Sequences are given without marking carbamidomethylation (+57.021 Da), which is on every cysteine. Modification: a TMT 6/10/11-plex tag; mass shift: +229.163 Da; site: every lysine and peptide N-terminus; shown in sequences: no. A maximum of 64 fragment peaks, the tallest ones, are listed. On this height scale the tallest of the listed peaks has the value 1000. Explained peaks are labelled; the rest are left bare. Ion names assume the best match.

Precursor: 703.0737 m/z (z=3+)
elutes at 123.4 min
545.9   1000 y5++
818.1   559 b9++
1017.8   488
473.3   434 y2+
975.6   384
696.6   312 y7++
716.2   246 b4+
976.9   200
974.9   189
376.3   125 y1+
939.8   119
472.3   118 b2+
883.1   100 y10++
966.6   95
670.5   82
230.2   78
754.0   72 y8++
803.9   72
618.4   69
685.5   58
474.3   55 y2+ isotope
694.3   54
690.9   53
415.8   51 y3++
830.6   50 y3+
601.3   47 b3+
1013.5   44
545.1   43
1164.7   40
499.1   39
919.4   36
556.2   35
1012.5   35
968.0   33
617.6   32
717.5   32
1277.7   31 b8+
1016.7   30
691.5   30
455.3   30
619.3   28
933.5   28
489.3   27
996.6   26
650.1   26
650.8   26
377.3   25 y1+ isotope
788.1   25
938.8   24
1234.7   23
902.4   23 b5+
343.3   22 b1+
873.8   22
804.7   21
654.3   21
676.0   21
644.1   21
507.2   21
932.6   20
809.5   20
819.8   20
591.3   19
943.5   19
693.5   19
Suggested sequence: LEEDWDFLKPK [0.99]
Modified residues: only the fixed ones
Error: +1.1 ppm
Explained intensity: 53%
Backbone bonds with an ion: 9 of 10
Source protein: Calnexin 1 (PAPYR_8154, A0ABQ8UFE8)
Residues: 235-245
Order not shown by the fragments: F7-L8

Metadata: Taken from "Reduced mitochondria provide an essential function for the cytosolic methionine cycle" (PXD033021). Sample source (organism): Paratrimastix pyriformis. The peptides come from proteins digested with trypsin. Data were collected with CID fragmentation on Orbitrap Fusion. Fragment m/z values are accurate only to about 0.5.